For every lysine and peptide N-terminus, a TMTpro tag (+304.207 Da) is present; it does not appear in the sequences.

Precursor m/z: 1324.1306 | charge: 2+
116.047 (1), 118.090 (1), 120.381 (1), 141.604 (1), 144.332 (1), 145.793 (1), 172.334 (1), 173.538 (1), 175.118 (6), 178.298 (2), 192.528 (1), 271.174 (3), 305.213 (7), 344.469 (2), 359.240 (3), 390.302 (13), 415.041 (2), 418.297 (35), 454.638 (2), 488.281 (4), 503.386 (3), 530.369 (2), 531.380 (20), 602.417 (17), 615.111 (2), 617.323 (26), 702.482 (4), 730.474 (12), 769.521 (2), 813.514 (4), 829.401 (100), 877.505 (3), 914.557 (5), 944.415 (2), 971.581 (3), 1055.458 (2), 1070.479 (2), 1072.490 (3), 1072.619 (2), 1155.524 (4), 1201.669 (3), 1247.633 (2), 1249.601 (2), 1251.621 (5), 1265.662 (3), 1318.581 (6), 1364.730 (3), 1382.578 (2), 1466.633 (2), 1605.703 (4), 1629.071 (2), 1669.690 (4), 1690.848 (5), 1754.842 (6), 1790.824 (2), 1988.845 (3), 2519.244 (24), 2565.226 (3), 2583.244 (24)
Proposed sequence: ILAQM(ox)TGTEYM(ox)QDPDEEALR
Chance of being right: 0.99
PTMs: oxidation on M5 and oxidation on M11 | Calculated mass: 2646.2478 Da | Mass error: -0.4 ppm | Intensity explained: 75% | Bond coverage: 13 of 19 | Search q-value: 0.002 | Taxon: Mus musculus | Measured neutral mass: 2646.247 Da | Stretches of unproven order: G7-E9, Y10-M11, Q12-D13, P14-D15, A18-L19
Peaks accounted for:
175.118 → y1
359.240 → y3
488.281 → y4
617.323 → y5
829.401 → y7
1072.490 → y9
1382.578 → y11
1669.690 → y14
418.297 → b1
531.380 → b2
602.417 → b3
730.474 → b4
877.505 → b5
1265.662 → b9
271.174 → y2-NH3
1055.458 → y9-NH3
1155.524 → y10-CH4SO
1318.581 → y11-CH4SO
1605.703 → y14-CH4SO
813.514 → b5-CH4SO
914.557 → b6-CH4SO
971.581 → b7-CH4SO
1072.619 → b8-CH4SO
1201.669 → b9-CH4SO
1364.730 → b10-CH4SO
1754.842 → b13-CH4SO
390.302 → a1
503.386 → a2
702.482 → a4
305.213 → whole tag

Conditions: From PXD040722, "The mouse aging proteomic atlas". In terms of species, the sample is from Mus musculus. Sample conditions: strain: C57BL/6J; genotype: wild type; mixed in run: ages 6, 15, 24 and 30 months. Digestion protease: trypsin. Mass spectrometer used: Orbitrap Fusion Lumos.